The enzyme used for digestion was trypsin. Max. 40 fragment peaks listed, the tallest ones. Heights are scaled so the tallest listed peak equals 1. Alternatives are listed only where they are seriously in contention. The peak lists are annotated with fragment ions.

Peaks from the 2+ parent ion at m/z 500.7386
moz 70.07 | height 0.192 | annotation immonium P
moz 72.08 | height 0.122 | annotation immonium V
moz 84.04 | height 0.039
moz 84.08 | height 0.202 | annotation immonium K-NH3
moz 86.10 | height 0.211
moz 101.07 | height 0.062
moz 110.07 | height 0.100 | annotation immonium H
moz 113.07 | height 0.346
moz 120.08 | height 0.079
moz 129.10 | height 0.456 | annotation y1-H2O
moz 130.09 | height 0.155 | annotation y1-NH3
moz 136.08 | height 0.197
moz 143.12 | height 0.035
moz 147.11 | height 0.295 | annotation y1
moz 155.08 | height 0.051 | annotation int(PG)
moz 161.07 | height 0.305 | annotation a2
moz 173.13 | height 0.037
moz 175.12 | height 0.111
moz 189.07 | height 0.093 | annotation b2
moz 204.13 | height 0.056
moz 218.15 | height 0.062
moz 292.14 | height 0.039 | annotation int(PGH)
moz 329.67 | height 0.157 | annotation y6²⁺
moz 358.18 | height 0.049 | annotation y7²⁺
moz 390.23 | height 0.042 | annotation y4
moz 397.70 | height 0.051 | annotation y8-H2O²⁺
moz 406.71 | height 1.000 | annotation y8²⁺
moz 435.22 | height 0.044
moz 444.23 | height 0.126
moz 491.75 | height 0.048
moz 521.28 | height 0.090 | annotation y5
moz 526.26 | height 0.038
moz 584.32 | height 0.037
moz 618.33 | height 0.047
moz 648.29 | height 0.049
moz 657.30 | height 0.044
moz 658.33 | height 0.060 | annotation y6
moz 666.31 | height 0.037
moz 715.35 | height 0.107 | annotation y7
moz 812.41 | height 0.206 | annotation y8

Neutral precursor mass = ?
999.463 Da, found by subtracting 1.00728 from the m/z and multiplying the difference by 2.

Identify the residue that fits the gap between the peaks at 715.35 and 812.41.
Gap: 97.06 | Match: proline (P) | Residue mass: 97.05

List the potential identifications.
GMPGHMGSVK
Certainty: 99%
Close rivals: nothing close

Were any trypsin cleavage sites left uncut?
None present.